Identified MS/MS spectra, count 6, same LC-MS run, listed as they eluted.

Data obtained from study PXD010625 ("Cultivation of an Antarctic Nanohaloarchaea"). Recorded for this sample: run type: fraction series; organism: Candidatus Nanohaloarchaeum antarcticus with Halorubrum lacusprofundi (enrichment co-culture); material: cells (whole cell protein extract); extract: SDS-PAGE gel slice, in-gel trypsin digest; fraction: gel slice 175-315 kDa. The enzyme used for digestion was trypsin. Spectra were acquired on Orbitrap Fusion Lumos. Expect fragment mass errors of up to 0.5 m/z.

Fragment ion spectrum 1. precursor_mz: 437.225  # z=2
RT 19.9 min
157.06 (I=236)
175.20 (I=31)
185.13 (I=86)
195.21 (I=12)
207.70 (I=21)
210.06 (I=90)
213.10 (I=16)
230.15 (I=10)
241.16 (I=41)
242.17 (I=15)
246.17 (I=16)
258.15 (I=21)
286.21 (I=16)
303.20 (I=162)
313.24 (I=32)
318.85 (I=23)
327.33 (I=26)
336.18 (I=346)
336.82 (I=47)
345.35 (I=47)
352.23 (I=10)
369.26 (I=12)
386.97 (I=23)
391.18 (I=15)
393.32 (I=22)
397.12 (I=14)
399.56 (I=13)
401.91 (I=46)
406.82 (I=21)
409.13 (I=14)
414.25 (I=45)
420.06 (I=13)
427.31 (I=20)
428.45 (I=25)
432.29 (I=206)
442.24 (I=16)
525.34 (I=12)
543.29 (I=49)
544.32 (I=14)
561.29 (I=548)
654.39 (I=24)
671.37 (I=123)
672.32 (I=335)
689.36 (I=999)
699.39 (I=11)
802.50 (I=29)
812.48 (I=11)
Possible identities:
* ALQEEGAR | 99%
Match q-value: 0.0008
Peak labels:
m/z 689.36: y6
m/z 561.29: y5
m/z 336.18: y6-H2O 2+
m/z 672.32: y6-NH3
m/z 157.06: y1-H2O or a2
m/z 432.29: y4
m/z 303.20: y3
m/z 671.37: y6-H2O or a7
m/z 185.13: b2
m/z 345.35: y6 2+
m/z 401.91: y7 2+
m/z 313.24: b3
m/z 175.20: y1
m/z 802.50: y7
m/z 428.45: prec-H2O 2+
m/z 207.70: y4-H2O 2+
m/z 442.24: b4
m/z 246.17: y2
m/z 699.39: b7

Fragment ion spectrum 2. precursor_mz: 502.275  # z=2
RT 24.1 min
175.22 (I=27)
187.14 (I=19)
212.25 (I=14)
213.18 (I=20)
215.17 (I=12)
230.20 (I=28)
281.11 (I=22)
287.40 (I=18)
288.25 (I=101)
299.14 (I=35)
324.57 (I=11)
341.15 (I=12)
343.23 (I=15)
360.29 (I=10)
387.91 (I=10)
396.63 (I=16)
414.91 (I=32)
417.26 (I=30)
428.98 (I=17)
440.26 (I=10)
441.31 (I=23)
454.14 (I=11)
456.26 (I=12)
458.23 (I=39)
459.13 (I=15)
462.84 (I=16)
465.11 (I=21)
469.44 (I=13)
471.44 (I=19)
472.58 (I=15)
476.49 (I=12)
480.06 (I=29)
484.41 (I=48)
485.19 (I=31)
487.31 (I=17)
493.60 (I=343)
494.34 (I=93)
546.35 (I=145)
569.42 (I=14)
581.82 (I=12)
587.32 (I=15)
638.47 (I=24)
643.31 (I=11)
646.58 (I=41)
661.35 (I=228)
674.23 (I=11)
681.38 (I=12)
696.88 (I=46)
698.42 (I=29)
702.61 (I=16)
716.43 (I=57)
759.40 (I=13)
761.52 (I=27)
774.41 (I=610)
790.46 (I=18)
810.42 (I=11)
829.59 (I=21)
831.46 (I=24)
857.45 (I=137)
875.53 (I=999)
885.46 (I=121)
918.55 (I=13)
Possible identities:
* KTLDEELR | 99%
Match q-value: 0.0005
Peak labels:
m/z 875.53: y7
m/z 774.41: y6
m/z 493.60: prec-H2O 2+
m/z 661.35: y5
m/z 546.35: y4
m/z 857.45: y7-H2O
m/z 288.25: y2
m/z 716.43: b6
m/z 458.23: b4
m/z 417.26: y3
m/z 698.42: b6-H2O
m/z 230.20: b2
m/z 175.22: y1
m/z 441.31: b4-NH3
m/z 829.59: b7
m/z 213.18: b2-NH3
m/z 459.13: b4 isotope

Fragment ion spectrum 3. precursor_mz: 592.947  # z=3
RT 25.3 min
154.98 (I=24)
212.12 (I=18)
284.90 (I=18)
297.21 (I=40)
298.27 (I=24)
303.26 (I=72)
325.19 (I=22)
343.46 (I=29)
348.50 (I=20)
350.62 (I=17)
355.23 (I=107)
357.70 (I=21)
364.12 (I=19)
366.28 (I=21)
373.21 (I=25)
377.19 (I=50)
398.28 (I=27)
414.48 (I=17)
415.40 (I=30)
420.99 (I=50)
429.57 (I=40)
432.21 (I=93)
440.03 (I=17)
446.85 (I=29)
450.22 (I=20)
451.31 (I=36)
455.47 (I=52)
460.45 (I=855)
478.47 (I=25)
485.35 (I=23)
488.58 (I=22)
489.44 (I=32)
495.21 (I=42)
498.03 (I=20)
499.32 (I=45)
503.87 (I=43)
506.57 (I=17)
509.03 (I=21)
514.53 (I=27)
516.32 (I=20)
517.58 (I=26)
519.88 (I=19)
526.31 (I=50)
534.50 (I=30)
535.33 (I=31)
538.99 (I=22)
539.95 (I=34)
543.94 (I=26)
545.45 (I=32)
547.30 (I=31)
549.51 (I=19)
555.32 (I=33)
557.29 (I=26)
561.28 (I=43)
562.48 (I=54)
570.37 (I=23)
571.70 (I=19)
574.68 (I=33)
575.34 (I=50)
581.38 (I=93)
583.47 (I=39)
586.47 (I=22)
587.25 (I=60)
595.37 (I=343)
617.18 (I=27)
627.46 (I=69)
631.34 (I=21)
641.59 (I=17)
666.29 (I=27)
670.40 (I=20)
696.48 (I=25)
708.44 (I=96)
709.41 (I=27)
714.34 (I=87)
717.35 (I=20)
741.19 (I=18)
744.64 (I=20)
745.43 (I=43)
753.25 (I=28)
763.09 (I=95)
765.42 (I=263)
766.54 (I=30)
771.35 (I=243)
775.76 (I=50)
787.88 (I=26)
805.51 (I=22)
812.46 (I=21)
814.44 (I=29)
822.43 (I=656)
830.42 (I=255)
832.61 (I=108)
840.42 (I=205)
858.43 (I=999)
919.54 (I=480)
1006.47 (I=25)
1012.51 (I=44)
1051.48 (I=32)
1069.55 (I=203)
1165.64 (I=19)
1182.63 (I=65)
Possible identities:
* (ac)-ANDRQSGSPGGLYEQR | 99%
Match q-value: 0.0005
Peak labels:
m/z 858.43: b8
m/z 460.45: y8 2+
m/z 822.43: y7
m/z 919.54: y8
m/z 595.37: y4
m/z 765.42: y6
m/z 830.42: a8
m/z 771.35: b7
m/z 840.42: b8-H2O
m/z 1069.55: b11
m/z 832.61: y15 2+
m/z 708.44: y5
m/z 432.21: y3
m/z 714.34: b6
m/z 303.26: y2
m/z 627.46: b5
m/z 1182.63: b12
m/z 499.32: b4
m/z 1012.51: b10
m/z 503.87: y9 2+
m/z 1051.48: b11-H2O
m/z 535.33: b11 2+
m/z 766.54: y6 isotope
m/z 709.41: y5 isotope
m/z 1006.47: y9
m/z 325.19: b3-H2O

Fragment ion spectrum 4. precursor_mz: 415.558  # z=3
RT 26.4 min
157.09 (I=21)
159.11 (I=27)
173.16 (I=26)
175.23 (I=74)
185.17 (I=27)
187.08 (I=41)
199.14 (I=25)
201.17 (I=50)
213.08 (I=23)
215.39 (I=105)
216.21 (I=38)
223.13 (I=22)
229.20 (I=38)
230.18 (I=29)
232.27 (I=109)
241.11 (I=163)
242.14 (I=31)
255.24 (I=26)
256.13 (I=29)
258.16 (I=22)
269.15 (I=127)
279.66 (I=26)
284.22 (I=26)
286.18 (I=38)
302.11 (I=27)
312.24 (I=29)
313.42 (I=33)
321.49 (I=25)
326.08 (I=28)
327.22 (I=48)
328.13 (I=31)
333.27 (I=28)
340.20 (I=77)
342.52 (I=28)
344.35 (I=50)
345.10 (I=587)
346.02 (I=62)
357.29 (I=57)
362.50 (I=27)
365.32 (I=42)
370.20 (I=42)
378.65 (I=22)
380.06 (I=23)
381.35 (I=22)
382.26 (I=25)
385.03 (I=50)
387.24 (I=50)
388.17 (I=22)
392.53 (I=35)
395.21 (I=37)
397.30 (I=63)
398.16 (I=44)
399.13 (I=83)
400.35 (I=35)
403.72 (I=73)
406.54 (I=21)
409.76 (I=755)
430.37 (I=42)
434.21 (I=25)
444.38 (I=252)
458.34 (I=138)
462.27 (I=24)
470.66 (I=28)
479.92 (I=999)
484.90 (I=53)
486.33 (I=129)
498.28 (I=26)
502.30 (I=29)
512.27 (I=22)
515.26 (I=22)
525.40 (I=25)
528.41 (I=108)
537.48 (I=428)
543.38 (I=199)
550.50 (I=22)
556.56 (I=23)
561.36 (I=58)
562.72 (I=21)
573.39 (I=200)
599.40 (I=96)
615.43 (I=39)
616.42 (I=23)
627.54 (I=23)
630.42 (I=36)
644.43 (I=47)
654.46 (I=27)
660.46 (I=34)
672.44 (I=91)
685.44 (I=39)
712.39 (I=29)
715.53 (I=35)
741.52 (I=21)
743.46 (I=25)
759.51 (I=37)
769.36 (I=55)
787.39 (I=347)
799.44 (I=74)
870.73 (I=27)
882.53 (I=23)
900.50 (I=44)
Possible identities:
* RETADVEGLVR | 85%
* RETADEVGLVR | 10%
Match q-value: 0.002
Peak labels for the first candidate:
m/z 409.76: prec-H2O 3+
m/z 787.39: y7
m/z 444.38: y4
m/z 573.39: y5 or b5
m/z 458.34: b4
m/z 486.33: b9 2+
m/z 269.15: b2-NH3
m/z 672.44: b6 or y6
m/z 175.23: y1
m/z 387.24: b3
m/z 286.18: b2

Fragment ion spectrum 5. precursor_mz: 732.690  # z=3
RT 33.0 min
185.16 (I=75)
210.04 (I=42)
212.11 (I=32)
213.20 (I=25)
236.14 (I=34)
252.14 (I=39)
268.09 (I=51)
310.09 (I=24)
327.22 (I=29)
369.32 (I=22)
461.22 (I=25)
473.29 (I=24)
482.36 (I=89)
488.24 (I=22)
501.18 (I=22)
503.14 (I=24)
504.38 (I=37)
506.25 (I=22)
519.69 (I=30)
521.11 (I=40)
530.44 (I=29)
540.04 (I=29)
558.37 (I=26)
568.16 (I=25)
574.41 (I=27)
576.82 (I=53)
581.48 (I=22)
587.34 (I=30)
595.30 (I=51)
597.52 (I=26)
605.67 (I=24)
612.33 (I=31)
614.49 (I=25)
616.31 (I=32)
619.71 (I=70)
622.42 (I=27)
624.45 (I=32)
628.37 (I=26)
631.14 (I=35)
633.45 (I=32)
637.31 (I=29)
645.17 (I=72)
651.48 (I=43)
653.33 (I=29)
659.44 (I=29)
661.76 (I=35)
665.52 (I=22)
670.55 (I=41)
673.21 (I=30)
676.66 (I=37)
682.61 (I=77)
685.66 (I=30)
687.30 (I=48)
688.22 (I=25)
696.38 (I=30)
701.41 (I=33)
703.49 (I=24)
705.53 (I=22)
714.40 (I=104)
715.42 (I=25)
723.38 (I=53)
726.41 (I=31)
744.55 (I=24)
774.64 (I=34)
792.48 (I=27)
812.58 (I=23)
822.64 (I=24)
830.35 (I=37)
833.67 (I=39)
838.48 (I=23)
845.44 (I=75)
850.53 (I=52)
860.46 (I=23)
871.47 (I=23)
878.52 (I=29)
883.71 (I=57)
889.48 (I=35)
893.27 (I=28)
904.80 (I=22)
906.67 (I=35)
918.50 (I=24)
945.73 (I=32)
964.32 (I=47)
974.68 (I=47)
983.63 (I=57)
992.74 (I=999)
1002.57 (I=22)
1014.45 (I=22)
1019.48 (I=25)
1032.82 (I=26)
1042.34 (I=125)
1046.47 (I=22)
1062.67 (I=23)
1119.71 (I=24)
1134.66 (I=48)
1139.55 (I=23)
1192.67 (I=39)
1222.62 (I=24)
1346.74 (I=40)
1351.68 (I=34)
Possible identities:
* LVGC(cam)TRYPDC(cam)EYSLPLPR | 99%
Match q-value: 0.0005
Peak labels:
m/z 992.74: y16 2+
m/z 1042.34: y17 2+
m/z 482.36: y4
m/z 682.61: y6
m/z 850.53: b7
m/z 1134.66: y9
m/z 974.68: y8
m/z 1346.74: y11
m/z 1351.68: b11
m/z 1222.62: b10
m/z 1062.67: b9

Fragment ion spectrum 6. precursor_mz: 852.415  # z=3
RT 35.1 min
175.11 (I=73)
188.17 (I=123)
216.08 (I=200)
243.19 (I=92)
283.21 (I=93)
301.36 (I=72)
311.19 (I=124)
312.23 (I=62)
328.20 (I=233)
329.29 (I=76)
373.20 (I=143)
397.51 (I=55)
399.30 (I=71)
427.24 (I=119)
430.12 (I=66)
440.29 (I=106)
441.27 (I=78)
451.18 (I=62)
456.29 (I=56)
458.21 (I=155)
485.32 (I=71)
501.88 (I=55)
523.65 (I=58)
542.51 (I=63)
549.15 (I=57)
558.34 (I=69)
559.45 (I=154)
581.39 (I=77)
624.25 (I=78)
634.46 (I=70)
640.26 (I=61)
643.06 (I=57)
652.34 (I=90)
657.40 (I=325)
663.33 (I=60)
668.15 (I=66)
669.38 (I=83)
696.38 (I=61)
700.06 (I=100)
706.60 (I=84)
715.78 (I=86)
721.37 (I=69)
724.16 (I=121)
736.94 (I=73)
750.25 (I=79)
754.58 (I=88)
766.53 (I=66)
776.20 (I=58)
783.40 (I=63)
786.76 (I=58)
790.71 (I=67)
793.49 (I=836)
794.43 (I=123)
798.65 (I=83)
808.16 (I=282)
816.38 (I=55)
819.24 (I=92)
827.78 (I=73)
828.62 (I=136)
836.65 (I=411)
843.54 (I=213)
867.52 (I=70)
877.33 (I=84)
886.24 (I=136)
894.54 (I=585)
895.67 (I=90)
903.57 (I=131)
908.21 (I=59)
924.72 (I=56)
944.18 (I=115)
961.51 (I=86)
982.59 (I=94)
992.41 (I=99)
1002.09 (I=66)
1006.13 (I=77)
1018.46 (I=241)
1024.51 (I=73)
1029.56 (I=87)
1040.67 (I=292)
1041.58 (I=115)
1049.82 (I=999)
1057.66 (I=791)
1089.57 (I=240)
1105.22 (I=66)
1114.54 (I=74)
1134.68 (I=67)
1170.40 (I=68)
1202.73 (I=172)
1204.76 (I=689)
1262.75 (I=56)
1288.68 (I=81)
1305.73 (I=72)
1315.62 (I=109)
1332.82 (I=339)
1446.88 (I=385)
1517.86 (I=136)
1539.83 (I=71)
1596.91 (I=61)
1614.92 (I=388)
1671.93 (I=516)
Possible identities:
* NTLEPDDVGPANQFYTPHWVVR | 99%
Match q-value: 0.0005
Peak labels:
m/z 1049.82: y18 2+
m/z 793.49: y6
m/z 1057.66: y8
m/z 1204.76: y9
m/z 894.54: y7
m/z 1671.93: y14
m/z 836.65: y14 2+
m/z 1614.92: y13
m/z 1446.88: y11
m/z 1332.82: y10
m/z 1040.67: y18-H2O 2+ or y8-NH3
m/z 808.16: y13 2+
m/z 216.08: b2
m/z 458.21: b4
m/z 559.45: y4
m/z 373.20: y3
m/z 886.24: y15 2+
m/z 1517.86: y12
m/z 311.19: b3-H2O
m/z 188.17: a2
m/z 794.43: y6 isotope
m/z 724.16: y11 2+
m/z 440.29: b4-H2O
m/z 700.06: y18 3+
m/z 652.34: b6-H2O
m/z 895.67: y7 isotope
m/z 329.29: b3
m/z 175.11: y1
m/z 301.36: a3
m/z 867.52: b8-NH3
m/z 1105.22: y19-H2O 2+
m/z 696.38: y5
m/z 1596.91: y13-H2O
m/z 397.51: y6 2+